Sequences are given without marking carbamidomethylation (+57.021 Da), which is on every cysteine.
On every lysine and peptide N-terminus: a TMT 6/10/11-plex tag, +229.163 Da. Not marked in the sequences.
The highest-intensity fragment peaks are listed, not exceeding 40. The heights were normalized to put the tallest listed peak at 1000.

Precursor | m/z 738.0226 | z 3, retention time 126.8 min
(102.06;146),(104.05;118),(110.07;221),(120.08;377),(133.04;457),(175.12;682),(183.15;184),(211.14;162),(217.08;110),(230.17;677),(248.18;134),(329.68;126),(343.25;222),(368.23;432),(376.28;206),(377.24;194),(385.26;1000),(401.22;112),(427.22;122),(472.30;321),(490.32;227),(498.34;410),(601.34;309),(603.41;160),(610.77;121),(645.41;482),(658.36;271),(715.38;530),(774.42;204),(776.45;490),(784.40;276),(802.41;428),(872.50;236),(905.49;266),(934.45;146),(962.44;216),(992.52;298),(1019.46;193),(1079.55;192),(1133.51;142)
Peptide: LEEGGSCGNSSEMFLPLR (99%)
Modifications: only the fixed ones
Elemental formula: C90[13C]4H151N24[15N]O32S2
Monoisotopic mass: 2211.0503 Da
Error: -2.0 ppm
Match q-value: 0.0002
Assigned peaks: y1 +R at 175.12, y3 +PL at 385.26, y4 +L at 498.34, y5 +F at 645.41, y6 +M at 776.45, y7 +E at 905.49, y8 +S at 992.52, y9 +S at 1079.55, b1 +L at 343.25, b2 +E at 472.30, b3 +E at 601.34, b4 +G at 658.36, b5 +G at 715.38, b6 +S at 802.41, b7 +C at 962.44, b8 +G at 1019.46, b9 +N at 1133.51, y3-NH3 at 368.23, b6-H2O at 784.40, a6 at 774.42, a7 at 934.45, int LP-CO at 183.15, int LP at 211.14, int SE at 217.08, imm(E) at 102.06, imm(M) at 104.05, imm(F) at 120.08, imm(C(cam)) at 133.04, whole tag at 230.17

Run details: The analysed material came from Mus musculus. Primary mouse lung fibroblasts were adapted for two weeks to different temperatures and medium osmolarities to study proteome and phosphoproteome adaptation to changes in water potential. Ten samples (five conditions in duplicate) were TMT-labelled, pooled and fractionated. Sample conditions: material: primary lung fibroblasts; tmt channels: control, hypoosmotic, hyperosmotic, low temperature, high temperature (duplicates) mixed in one run. Enzyme: trypsin. The instrument was Q Exactive, and the fragmentation method was HCD.